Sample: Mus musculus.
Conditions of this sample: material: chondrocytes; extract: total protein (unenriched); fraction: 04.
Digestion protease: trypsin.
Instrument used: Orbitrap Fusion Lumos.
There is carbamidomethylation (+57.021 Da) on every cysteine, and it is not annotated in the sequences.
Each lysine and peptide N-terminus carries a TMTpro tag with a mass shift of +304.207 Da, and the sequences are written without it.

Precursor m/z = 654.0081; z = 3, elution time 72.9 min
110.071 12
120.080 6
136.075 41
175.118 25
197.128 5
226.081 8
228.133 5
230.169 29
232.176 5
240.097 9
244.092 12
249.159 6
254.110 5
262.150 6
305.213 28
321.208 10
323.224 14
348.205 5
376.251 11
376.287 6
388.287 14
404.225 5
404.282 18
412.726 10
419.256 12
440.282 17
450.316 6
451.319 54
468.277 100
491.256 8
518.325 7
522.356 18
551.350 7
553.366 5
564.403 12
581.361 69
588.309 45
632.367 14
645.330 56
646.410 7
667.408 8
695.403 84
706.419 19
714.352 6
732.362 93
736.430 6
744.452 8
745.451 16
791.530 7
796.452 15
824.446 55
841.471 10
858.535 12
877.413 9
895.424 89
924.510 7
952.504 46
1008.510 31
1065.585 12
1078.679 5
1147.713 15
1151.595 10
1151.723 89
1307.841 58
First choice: YLNEQLYSGPSSAAR - 99%
Modified residues: only the fixed ones
Monoisotopic mass: 1959.0022 Da
Explained intensity: 61%
Bond coverage: 12 of 14
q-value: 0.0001
Protein: Ribosomal RNA-processing protein 8 (Rrp8, Q9DB85)
Location: 254-268
Organism: Mus musculus
Observed mass: 1959.002 Da
Assignments: b1 (468.277); y8 (732.362); y9 (895.424); b3 (695.403); b2 (581.361); y7 (645.330); b4 (824.446); b5 (952.504); y6 (588.309); Imm-Y (136.075); y10 (1008.510); tag ion (305.213); y1 (175.118); a1 (440.282); a4 (796.452); b6 (1065.585); int. NE (244.092); y9-H2O (877.413); a3 (667.408); int. NE-H2O (226.081); y5 (491.256); a5 (924.510); y8-H2O (714.352); a2 (553.366); y4 (404.225); int. LN (228.133)